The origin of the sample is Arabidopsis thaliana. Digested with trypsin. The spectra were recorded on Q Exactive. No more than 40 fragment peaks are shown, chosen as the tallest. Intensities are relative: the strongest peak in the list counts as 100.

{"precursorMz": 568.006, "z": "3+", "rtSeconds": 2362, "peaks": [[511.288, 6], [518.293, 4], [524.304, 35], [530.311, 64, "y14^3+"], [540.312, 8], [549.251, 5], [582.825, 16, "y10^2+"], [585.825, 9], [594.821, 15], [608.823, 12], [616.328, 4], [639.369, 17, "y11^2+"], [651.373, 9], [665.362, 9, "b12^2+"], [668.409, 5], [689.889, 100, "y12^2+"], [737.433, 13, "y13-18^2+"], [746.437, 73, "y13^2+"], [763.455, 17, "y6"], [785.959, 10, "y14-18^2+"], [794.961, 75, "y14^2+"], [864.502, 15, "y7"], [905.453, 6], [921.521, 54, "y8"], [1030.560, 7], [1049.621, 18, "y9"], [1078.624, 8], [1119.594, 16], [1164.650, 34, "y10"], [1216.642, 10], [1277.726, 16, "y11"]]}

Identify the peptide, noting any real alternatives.
- IPLTLDKGTGFWILK (confidence 99%)